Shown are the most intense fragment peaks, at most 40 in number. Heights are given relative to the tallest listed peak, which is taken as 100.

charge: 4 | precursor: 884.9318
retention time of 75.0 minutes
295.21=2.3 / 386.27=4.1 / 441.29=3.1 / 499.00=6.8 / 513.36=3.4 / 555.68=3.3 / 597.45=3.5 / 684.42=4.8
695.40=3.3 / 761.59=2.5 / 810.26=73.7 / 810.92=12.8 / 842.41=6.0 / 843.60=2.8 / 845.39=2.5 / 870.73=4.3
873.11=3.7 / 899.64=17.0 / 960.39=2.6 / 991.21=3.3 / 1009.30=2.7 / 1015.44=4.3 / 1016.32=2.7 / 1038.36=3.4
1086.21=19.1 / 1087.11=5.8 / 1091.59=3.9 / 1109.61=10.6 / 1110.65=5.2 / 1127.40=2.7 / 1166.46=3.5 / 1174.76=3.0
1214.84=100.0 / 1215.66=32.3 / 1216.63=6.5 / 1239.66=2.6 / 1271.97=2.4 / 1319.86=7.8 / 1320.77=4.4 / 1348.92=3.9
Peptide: QALLSSLEGPLPC(cam)PAAEDESLYRDYLFDPNR
Match probability: 0.90
Elemental formula: C156H238N40O52S; Monoisotopic mass: 3535.6929 Da; Error: +1.5 ppm; Explained intensity: 67%; Backbone bonds with an ion: 7 of 30; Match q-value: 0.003; Protein match: AB hydrolase-1 domain-containing protein (Tb07.15M23.630, Q57Y49); Protein positions: 214-244; Organism: Trypanosoma brucei; Residues the ladder does not order: Q1-S5, S6-E8, P10-L11, P12-C13, P14-Y25, L26-D28, P29-R31
Fragment ions:
b3-18: 295.21
y3: 386.27
b5: 513.36
b7-18: 695.40
y6: 761.59
y20^3: 810.26
b8: 842.41
b8+i: 843.60
b9: 899.64
y18^2: 1086.21
b11-18: 1091.59
b11: 1109.61
b11+i: 1110.65
y20^2: 1214.84
y22^2: 1319.86

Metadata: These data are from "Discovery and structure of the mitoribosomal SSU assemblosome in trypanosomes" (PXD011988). Source organism: Trypanosoma brucei brucei TREU927. Sample conditions: strain: TREU927; material: affinity-purified mitoribosomal small subunit assembly intermediate. The digesting enzyme was trypsin. Measurements were performed with LTQ Orbitrap Elite as the instrument. Fragment m/z values are accurate only to about 0.5.